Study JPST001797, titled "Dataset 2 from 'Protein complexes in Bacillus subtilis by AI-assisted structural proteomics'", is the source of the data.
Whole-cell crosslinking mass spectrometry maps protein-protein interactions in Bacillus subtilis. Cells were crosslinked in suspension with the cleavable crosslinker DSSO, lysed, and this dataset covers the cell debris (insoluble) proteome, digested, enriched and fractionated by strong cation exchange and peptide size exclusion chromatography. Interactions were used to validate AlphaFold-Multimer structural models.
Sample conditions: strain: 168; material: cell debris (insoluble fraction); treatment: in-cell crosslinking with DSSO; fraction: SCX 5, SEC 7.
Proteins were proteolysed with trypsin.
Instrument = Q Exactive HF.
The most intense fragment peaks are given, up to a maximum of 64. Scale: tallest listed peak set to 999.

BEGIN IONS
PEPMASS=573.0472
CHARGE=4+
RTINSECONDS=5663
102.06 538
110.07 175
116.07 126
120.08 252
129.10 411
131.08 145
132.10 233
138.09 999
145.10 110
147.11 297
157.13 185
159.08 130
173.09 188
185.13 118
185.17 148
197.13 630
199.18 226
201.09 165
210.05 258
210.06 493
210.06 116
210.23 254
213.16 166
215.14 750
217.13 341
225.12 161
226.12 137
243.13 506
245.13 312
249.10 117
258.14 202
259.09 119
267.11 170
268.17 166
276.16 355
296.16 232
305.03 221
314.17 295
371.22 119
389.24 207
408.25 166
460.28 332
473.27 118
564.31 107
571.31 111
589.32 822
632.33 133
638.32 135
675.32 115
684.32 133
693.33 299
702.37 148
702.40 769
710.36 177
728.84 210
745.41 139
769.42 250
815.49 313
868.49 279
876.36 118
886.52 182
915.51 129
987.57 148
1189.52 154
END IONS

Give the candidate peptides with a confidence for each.
ELASGSKEEEEITALIEALEK, probability 99%

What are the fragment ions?
* 589.32 = y5
* 702.40 = y6
* 215.14 = a2
* 102.06 = a1
* 243.13 = b2
* 129.10 = y1-H2O
* 276.16 = y2
* 460.28 = y4
* 815.49 = y7
* 693.33 = b13-H2O²⁺
* 147.11 = y1
* 314.17 = b3
* 296.16 = b3-H2O
* 728.84 = b14-H2O²⁺
* 389.24 = y3
* 258.14 = y2-H2O
* 173.09 = internal TA
* 157.13 = internal LA-CO
* 886.52 = y8
* 408.25 = y7²⁺
* 201.09 = internal EA
* 225.12 = b2-H2O
* 1189.52 = b11
* 987.57 = y9
* 131.08 = internal AS-CO
* 159.08 = internal AS
* 259.09 = internal EE
* 185.13 = internal LA
* 571.31 = y5-H2O
* 145.10 = internal TA-CO

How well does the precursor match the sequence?
We calculate m/z 573.0482, so the error is -1.7 ppm.

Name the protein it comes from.
UPF0122 protein YlxM (ylxM, P37104), residues 88 to 108.

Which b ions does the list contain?
b2, b3 and b11.

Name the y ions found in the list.
y1, y2, y3, y4, y5, y6, y7, y8 and y9.